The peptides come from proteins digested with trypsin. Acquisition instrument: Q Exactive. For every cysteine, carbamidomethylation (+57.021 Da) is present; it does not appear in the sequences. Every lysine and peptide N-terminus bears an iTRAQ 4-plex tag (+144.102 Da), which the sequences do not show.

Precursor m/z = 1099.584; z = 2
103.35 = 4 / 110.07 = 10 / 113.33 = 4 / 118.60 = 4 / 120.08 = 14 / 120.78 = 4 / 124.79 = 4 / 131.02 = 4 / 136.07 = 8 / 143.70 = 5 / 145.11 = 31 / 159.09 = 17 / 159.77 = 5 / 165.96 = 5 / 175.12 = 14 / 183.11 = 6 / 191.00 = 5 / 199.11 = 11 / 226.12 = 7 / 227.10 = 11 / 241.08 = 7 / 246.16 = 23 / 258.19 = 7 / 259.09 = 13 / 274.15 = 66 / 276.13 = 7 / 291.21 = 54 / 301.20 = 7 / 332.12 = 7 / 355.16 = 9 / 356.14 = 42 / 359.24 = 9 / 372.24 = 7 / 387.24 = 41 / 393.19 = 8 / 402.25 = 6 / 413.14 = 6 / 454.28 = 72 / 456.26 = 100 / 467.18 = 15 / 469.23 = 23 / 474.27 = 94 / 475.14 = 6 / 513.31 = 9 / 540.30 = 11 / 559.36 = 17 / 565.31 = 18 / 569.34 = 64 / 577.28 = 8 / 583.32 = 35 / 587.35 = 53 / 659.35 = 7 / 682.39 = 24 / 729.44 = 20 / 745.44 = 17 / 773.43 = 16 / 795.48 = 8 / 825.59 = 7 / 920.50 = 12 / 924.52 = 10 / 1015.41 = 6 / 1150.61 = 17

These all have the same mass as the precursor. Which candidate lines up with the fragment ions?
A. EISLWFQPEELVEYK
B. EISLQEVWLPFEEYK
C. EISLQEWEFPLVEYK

Candidate A, EISLWFQPEELVEYK. How many b and y ions does each candidate match? 13 for A, 7 for B and 9 for C.

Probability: 99%
Fragment ions: imm(F) = 120.08, imm(Y) = 136.07, tag ion = 145.11, imm(W) = 159.09, int PE-CO = 199.11, int QP = 226.12, int PE = 227.10, int EE-H2O = 241.08, a1 = 246.16, int EE = 259.09, b1 = 274.15, int FQ = 276.13, y1 = 291.21, int QPE = 355.16, int PEE = 356.14, a2 = 359.24, b2 = 387.24, y2 = 454.28, b3-H2O = 456.26, int PEEL = 469.23, b3 = 474.27, a4 = 559.36, y3-H2O = 565.31, b4-H2O = 569.34, y3 = 583.32, b4 = 587.35, y4 = 682.39, a5 = 745.44, b5 = 773.43, y5 = 795.48, b6 = 920.50, y6 = 924.52, y8 = 1150.61